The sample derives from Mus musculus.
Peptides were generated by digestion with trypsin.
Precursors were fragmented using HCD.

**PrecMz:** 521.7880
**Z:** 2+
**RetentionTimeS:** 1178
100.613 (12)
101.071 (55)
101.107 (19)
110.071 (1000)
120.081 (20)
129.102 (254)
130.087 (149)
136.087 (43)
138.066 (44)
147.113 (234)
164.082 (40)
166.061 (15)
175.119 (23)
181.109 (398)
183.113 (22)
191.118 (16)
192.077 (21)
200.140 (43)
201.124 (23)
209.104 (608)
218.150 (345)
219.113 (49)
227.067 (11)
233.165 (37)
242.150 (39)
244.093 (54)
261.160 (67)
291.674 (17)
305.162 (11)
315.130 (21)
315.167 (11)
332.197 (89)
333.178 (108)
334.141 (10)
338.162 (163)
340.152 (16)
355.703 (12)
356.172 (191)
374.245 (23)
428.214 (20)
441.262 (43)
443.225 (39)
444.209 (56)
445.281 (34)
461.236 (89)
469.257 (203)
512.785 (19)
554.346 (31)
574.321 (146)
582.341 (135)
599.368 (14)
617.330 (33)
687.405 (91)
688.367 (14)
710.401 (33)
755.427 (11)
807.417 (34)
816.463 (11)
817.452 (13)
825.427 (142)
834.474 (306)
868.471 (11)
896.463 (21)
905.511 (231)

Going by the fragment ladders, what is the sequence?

Converting the precursor at m/z 521.7880 (2+) to neutral mass gives 1041.561 Da.

From a start of water plus a proton (19.018), the y ions read from the C-terminal end:
y1 147.113: +128.095 = K
y2 218.150: +71.037 = A
y3 333.178: +115.028 = D
y4 461.236: +128.058 = Q
y5 574.321: +113.085 = L/I
y6 687.405: +113.084 = L/I
y7 834.474: +147.069 = F
y8 905.511: +71.037 = A
The last y ion falls 137.06 short of MH+, which corresponds to H

b series | from N-terminus | start H+ (1.007):
b2 209.104: +208.097 = a gap that may be A + H (this step gives no order)
b3 356.172: +147.068 = F
b4 469.257: +113.085 = L/I
b5 582.341: +113.084 = L/I
b6 710.401: +128.060 = Q
b7 825.427: +115.026 = D
b8 896.463: +71.036 = A
End of the b ladder to MH+ - H2O: 128.10 = K

The match is HAFILQDAK (calculated mass 1041.561 Da). The mass differences alone cannot distinguish L from I.

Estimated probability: 0.99
Explained peaks: {"Imm-Q": 101.071, "Imm-K": 101.107, "Imm-H": 110.071, "Imm-F": 120.081, "y1-H2O": 129.102, "y1-NH3": 130.087, "y1": 147.113, "a2": 181.109, "AF-CO internal": 191.118, "y2-H2O": 200.140, "y2-NH3": 201.124, "b2": 209.104, "y2": 218.150, "AF internal": 219.113, "FI-CO internal": 233.165, "LQ internal": 242.150, "QD internal": 244.093, "FI internal": 261.160, "b5++": 291.674, "QDA internal": 315.130, "y3-H2O": 315.167, "AFI internal": 332.197, "y3": 333.178, "b3-H2O": 338.162, "b6++": 355.703, "b3": 356.172, "FIL internal": 374.245, "LQDA internal": 428.214, "a4": 441.262, "y4-H2O": 443.225, "y4-NH3": 444.209, "AFIL internal": 445.281, "y4": 461.236, "b4": 469.257, "parent-H2O++": 512.785, "a5": 554.346, "y5": 574.321, "b5": 582.341, "y6": 687.405, "b6": 710.401, "b7-H2O": 807.417, "y7-H2O": 816.463, "y7-NH3": 817.452, "b7": 825.427, "y7": 834.474, "a8": 868.471, "b8": 896.463, "y8": 905.511}